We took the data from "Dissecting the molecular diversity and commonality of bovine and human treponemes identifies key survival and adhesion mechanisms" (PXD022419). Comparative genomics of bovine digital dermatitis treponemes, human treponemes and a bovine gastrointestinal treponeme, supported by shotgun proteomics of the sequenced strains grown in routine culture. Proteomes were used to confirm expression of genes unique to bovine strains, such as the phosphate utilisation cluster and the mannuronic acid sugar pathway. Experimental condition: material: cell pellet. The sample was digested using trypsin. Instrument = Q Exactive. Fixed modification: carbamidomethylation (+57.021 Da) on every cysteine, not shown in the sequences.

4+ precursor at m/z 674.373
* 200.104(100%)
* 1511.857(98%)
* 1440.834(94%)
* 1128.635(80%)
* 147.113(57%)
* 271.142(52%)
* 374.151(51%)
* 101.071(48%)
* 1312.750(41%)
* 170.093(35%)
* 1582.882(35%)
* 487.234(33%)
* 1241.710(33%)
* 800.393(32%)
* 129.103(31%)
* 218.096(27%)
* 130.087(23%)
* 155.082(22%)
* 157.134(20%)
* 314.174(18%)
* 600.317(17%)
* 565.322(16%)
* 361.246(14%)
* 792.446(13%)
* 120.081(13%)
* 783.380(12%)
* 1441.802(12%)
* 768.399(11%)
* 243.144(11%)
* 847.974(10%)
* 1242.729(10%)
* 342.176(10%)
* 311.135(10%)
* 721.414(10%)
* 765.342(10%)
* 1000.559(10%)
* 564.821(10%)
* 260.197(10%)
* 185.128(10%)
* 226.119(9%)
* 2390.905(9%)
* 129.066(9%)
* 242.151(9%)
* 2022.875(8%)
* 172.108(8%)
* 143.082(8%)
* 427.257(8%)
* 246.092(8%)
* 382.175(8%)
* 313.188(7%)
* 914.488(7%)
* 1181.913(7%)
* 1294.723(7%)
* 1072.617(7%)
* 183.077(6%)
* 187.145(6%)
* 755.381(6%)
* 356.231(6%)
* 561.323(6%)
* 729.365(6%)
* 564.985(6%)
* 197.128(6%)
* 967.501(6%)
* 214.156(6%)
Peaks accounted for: 147.11 [y1 +K]; 260.20 [y2 +L]; 361.25 [y3 +T]; 561.32 [y5 +AE]; 1000.56 [y9]; 1128.64 [y11 +GA]; 564.82 [y11²⁺]; 1241.71 [y12 +I]; 1312.75 [y13 +A]; 1440.83 [y15 +GA]; 1511.86 [y16 +A]; 1582.88 [y17 +A]; 246.09 [b2 +NM]; 374.15 [b3 +Q]; 487.23 [b4 +L]; 600.32 [b5 +I]; 729.37 [b6 +E]; 800.39 [b7 +A]; 129.10 [y1-H2O]; 130.09 [y1-NH3]; 1294.72 [y13-H2O]; 783.38 [b7-NH3]; 967.50 [b9-NH3]; 218.10 [a2]; 129.07 [internal AG]; 143.08 [internal AA]; 157.13 [internal AL-CO]; 172.11 [internal AQ-CO]; 185.13 [internal AL]; 197.13 [internal PV]; 200.10 [internal AQ]; 214.16 [internal QL-CO]; 242.15 [internal QL]; 271.14 [internal AQA]; 313.19 [internal LAQ]; 342.18 [internal AQAA]; 427.26 [internal LIEA]; 101.07 [immonium Q]
Top candidate: NMQLIEALAQAAGAAIGASRPVAETLK
Certainty: secure, 99%
Modifications: none
Calculated mass: 2693.4534 Da
Share of listed intensity explained: 78%
Backbone bonds with an ion: 17 of 26
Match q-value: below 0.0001
Precursor neutral mass: 2693.463 Da
Residues the ladder does not order: N1-M2, L8-Q10, G13-A14, G17-A18, S19-V22, A23-E24